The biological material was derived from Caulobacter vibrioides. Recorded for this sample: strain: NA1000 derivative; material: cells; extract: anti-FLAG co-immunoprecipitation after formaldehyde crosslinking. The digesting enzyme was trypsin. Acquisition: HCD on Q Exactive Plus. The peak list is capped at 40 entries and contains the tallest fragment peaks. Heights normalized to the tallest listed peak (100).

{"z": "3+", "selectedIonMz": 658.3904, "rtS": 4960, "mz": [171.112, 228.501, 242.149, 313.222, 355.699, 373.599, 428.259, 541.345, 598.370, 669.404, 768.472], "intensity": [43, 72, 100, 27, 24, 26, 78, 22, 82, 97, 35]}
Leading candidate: VAAVPENVLAQIVAGIPVGR
Reliability: probable
Elemental formula: C89H153N25O25
Calculated monoisotopic mass: 1972.1469 Da
Intensity explained: 75%
Bonds covered: 7 of 19
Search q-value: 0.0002
Protein match: Acetoacetyl-CoA reductase (CCNA_00545, A0A0H3C629)
Protein's organism: Caulobacter vibrioides
Order not shown by the fragments: V1-A2, V4-I12, P17-R20
Peaks accounted for:
* 428.259 = y4
* 541.345 = y5
* 598.370 = y6
* 669.404 = y7
* 768.472 = y8
* 171.112 = b2
* 242.149 = b3